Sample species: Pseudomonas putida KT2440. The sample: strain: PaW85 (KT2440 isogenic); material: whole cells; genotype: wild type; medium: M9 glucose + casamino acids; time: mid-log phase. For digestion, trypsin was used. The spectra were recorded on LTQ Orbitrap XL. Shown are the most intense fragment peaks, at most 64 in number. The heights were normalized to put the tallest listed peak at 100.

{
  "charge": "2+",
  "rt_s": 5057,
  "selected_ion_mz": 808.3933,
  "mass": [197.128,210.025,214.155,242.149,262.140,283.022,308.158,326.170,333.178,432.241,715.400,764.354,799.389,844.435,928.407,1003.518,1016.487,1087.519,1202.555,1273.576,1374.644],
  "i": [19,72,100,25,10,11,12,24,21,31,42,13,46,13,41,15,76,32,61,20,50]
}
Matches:
1. QITAN[Deamidated]AGDEPSVVADK	very strong
Calculated mass: 1614.7737 Da; Bonds covered: 10 of 15; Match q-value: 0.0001; Protein's organism: Pseudomonas putida; Observed mass: 1614.772 Da
Marked peaks:
214.155: a2
242.149: b2
262.140: y2
326.170: b3-NH3
333.178: y3
432.241: y4
715.400: y7
799.389: precursor-H2O++
844.435: y8
1016.487: y10
1087.519: y11
1202.555: y12
1273.576: y13
1374.644: y14